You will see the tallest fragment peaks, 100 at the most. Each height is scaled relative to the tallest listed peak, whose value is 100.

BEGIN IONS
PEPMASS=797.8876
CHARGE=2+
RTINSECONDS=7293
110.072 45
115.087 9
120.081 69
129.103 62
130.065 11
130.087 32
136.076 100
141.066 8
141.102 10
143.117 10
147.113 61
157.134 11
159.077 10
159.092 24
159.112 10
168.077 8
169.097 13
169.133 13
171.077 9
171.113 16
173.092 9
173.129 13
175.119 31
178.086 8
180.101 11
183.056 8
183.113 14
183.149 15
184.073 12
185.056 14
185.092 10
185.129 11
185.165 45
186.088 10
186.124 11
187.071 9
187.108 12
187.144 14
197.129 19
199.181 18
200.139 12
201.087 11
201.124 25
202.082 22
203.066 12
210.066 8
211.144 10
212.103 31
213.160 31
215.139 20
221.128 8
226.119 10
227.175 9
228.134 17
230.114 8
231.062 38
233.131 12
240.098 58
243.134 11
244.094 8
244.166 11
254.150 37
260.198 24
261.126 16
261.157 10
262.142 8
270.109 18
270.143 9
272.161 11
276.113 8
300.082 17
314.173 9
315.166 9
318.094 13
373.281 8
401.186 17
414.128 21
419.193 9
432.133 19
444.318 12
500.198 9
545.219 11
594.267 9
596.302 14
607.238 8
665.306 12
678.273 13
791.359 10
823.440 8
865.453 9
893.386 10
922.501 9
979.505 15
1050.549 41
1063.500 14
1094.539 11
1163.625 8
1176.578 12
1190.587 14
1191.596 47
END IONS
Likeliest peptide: DDSNIANYEEAIIK (near certain, 99%)
Modified residues: none | Share of listed intensity explained: 30% | Source protein: Protein let-418 (let-418, G5EBZ4) | Location: 524-537 | Species: Caenorhabditis elegans | Observed mass: 1593.761 Da
Identified fragments: y1 147.113 | y2 260.198 | y3 373.281 | y4 444.318 | y7 865.453 | y8 979.505 | y9 1050.549 | y10 1163.625 | b2 231.062 | b3 318.094 | b4 432.133 | b5 545.219 | y1-H2O 129.103 | y1-NH3 130.087 | b3-H2O 300.082 | b4-H2O 414.128 | a2 203.066 | internal EAI 314.173 | internal SNI 315.166 | Imm-Y 136.076

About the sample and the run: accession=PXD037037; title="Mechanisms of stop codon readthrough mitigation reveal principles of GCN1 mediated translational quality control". Organisms in this study: Caenorhabditis elegans and Homo sapiens. Digestion: trypsin. Instrument = Q Exactive HF; fragmentation = HCD.